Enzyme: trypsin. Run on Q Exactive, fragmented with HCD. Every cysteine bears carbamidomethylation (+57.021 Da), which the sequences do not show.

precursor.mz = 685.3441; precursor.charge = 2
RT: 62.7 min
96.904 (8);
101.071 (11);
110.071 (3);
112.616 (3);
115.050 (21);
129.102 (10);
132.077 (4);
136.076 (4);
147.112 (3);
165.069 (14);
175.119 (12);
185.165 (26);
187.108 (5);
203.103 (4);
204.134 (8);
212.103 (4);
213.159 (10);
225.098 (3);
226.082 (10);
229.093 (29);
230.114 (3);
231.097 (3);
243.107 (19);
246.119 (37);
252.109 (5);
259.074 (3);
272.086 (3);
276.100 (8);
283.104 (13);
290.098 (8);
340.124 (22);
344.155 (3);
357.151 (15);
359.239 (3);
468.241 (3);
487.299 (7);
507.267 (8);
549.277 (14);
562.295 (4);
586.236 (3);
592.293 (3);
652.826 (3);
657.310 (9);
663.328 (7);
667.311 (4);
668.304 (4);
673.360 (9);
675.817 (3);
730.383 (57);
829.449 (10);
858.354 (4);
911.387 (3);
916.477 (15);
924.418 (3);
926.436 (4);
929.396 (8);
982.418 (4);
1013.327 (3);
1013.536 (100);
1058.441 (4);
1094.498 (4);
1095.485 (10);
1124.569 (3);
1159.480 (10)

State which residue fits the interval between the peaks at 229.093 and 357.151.
Difference 128.058, in line with glutamine (Q) (residue mass 128.059).

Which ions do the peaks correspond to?
175.12 [y1]; 359.24 [y3]; 487.30 [y4]; 673.36 [y6]; 730.38 [y7]; 829.45 [y8]; 916.48 [y9]; 1013.54 [y10]; 507.27 [y10(2+)]; 115.05 [b2]; 229.09 [b3]; 357.15 [b4]; 1124.57 [y11-NH3]; 562.30 [y11-H2O(2+)]; 340.12 [b4-NH3]; 187.11 [int. SV]; 243.11 [int. NQ]; 101.07 [Imm-Q]

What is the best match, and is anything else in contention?
GGNQPSVGGEQALR
Confidence: very high, 99%
Other contenders: none close